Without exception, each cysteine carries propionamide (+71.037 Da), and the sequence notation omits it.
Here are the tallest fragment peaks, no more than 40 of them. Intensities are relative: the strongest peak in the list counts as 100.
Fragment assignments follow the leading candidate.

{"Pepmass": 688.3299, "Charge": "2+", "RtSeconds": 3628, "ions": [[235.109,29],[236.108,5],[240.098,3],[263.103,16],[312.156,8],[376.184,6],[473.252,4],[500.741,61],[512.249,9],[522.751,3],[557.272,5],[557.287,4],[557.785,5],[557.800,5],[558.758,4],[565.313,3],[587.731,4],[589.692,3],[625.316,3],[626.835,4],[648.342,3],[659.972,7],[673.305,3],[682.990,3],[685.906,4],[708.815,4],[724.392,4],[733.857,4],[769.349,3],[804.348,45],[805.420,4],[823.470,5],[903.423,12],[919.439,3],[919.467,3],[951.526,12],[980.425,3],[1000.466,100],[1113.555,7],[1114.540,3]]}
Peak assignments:
a2	235.109
b2	263.103
internal-PVD	312.156
b3	376.184
y10^2	500.741
y11^2	557.287
y8	804.348
y9	903.423
y10	1000.466
y11	1113.555
Plausible peptides:
  DFLPVDPSASN(deam)GR, about even

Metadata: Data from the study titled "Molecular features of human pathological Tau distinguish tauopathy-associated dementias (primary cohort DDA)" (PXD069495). The sample was prepared from Homo sapiens. Conditions of this sample: material: cerebral cortex; clinical group: chronic traumatic encephalopathy; extract: sarkosyl-insoluble fraction. Protease: trypsin. Instrument used: timsTOF Pro.